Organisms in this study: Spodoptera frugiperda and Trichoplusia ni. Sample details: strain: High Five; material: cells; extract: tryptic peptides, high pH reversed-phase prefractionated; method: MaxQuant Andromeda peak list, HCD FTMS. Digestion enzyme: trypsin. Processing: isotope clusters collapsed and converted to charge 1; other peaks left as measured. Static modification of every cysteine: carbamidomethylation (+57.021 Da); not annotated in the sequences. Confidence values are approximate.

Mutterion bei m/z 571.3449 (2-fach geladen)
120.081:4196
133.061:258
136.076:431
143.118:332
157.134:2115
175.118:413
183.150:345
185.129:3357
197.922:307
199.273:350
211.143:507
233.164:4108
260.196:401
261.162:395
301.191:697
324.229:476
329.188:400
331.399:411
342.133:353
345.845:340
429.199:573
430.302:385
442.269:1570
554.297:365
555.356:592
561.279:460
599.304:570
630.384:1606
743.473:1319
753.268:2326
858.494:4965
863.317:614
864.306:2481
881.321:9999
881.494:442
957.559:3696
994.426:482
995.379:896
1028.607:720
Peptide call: LAVDLAEVALK
Certainty: 99%
Modified residues: none; Elemental formula: C52H92N12O16; Error: -0.2 ppm; Explained intensity: 35%; Cleavages seen: 7 of 10; Measured neutral mass: 1140.675 Da; Order not fixed by the main ion series: A6-E7, V8-A9, L10-K11
Peaks accounted for:
120.081:4196 "unknown"
133.061:258 "unknown"
136.076:431 "unknown"
143.118:332 "unknown"
157.134:2115 "a2"
175.118:413 "unknown"
183.150:345 "unknown"
185.129:3357 "b2"
197.922:307 "unknown"
199.273:350 "unknown"
211.143:507 "unknown"
233.164:4108 "unknown"
260.196:401 "y2"
261.162:395 "unknown"
301.191:697 "unknown"
324.229:476 "unknown"
329.188:400 "unknown"
331.399:411 "unknown"
342.133:353 "unknown"
345.845:340 "unknown"
429.199:573 "int DLAE"
430.302:385 "y4"
442.269:1570 "unknown"
554.297:365 "unknown"
555.356:592 "unknown"
561.279:460 "unknown"
599.304:570 "unknown"
630.384:1606 "y6"
743.473:1319 "y7"
753.268:2326 "unknown"
858.494:4965 "y8"
863.317:614 "unknown"
864.306:2481 "unknown"
881.321:9999 "unknown"
881.494:442 "unknown"
957.559:3696 "y9"
994.426:482 "unknown"
995.379:896 "unknown"
1028.607:720 "y10"